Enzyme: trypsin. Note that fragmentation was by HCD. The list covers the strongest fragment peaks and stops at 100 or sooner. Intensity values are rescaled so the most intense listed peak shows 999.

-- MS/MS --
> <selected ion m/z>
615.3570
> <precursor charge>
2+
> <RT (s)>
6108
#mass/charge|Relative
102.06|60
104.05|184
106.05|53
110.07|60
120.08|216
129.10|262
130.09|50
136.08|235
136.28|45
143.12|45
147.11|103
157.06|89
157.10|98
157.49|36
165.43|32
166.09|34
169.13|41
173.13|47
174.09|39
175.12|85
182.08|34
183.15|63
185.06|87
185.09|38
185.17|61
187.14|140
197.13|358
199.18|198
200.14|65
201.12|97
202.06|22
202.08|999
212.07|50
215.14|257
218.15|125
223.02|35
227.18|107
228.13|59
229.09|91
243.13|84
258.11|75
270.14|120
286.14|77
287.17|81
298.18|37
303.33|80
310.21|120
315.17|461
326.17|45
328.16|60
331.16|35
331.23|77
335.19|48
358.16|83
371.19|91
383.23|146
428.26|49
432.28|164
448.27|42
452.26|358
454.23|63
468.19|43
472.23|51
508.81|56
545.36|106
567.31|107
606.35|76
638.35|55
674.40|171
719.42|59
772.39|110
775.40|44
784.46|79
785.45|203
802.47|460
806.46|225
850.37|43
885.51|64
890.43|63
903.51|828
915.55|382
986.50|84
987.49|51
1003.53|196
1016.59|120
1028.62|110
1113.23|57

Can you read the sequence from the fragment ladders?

The neutral mass is 1228.699 Da for the 2+ precursor at m/z 615.3570.

y series, C-terminal residue first, counted from water plus a proton (19.018):
y1 147.11: +128.09 = K
y2 218.15: +71.04 = A
y3 331.23: +113.08 = L/I
y4 432.28: +101.05 = T
y5 545.36: +113.08 = L/I
y6 674.40: +129.04 = E
y7 802.47: +128.07 = Q
y8 915.55: +113.08 = L/I
From the final y ion to the whole peptide (MH+): 314.16 = maybe K + W, or Q + W; order not shown

The b series goes from the N-terminus, and its starting value is a proton (1.007):
b2 202.08: +201.07 = maybe N + S; order not shown
b3 315.17: +113.09 = L/I

Combined: {201.07}LLQELTLAK. These steps give only the mass of each gap. I and L are not distinguished.

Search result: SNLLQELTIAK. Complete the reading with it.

Gap 201.07 -> SN (201.075)
The whole peptide comes to 1228.703 Da, against 1228.699 measured.

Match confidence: very high
What each peak is: imm(E) at 102.06, y1-H2O+ at 129.10, y1-NH3+ at 130.09, y1+ at 147.11, a2+ at 174.09, b2-NH3+ at 185.06, y2-H2O+ at 200.14, y2-NH3+ at 201.12, b2+ at 202.08, y2+ at 218.15, a3+ at 287.17, b3+ at 315.17, y3+ at 331.23, int. LQE at 371.19, y4+ at 432.28, y5+ at 545.36, y6+ at 674.40, y7-H2O+ at 784.46, y7-NH3+ at 785.45, y7+ at 802.47, y8+ at 915.55